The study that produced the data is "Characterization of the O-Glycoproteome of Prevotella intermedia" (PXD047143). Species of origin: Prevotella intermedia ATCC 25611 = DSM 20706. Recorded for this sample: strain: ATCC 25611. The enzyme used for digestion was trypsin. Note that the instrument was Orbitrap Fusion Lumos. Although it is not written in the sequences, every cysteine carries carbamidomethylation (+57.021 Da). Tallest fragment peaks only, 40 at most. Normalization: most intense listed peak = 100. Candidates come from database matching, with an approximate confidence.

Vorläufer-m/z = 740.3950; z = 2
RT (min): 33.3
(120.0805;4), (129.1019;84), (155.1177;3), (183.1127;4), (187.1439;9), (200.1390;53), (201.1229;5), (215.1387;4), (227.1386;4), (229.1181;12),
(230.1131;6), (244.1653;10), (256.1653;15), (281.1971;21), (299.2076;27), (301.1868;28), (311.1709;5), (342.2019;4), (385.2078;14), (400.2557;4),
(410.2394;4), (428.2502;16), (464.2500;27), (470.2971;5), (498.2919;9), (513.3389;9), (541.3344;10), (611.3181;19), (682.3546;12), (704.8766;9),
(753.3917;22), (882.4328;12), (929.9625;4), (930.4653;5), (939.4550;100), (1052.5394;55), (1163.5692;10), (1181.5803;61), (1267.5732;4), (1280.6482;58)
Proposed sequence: AKVEIGEAAFYGPK
Confidence: 0.99
Molecular formula: C69H106N16O20 | Monoisotopic mass: 1478.7769 Da | Mass error: -1.0 ppm | Intensity explained: 90% | Bonds covered: 12 of 13 | Source protein: Threonine--tRNA ligase (thrS, A0A0S3UHV0) | Position in protein: 461-474 | Observed mass: 1478.775 Da | Residues whose order the peaks leave open: P13-K14
Marked peaks:
| m/z | ion |
|---|---|
| 120.0805 | Imm-F |
| 129.1019 | y1-H2O |
| 183.1127 | b2-NH3 |
| 200.1390 | b2 |
| 201.1229 | int. VE-CO |
| 227.1386 | y2-NH3 |
| 229.1181 | int. VE |
| 244.1653 | y2 |
| 281.1971 | b3-H2O |
| 299.2076 | b3 |
| 301.1868 | y3 |
| 342.2019 | int. VEI |
| 400.2557 | a4 |
| 410.2394 | b4-H2O |
| 428.2502 | b4 |
| 464.2500 | y4 |
| 470.2971 | int. KVEI |
| 513.3389 | a5 |
| 541.3344 | b5 |
| 611.3181 | y5 |
| 682.3546 | y6 |
| 704.8766 | y13 2+ |
| 753.3917 | y7 |
| 882.4328 | y8 |
| 939.4550 | y9 |
| 1052.5394 | y10 |
| 1163.5692 | y11-H2O |
| 1181.5803 | y11 |
| 1280.6482 | y12 |